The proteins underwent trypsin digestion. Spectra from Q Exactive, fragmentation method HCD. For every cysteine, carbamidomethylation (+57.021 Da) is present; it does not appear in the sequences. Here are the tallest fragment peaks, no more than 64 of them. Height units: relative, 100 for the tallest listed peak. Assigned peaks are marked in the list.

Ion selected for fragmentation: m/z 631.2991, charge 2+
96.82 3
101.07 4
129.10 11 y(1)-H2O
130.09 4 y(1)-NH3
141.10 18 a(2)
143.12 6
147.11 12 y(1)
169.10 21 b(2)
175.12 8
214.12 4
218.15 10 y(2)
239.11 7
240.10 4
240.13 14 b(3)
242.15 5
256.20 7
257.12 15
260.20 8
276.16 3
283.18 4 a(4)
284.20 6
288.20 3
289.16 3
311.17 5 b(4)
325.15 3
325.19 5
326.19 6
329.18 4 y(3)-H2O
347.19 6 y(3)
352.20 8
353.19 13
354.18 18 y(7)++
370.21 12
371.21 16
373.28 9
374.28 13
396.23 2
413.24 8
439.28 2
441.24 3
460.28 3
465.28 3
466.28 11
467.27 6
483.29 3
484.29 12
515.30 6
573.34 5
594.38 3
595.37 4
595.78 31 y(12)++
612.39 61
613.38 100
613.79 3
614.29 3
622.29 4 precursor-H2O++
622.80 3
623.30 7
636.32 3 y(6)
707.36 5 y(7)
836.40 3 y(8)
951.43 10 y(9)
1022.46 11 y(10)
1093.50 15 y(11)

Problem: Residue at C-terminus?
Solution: It is lysine (K).

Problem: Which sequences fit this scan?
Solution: APAAS[Formyl]EATTSEAK (good, 90%)

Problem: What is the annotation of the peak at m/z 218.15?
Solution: m/z 218.15 corresponds to y(2), i.e. the last 2 residues (AK), charge 1+.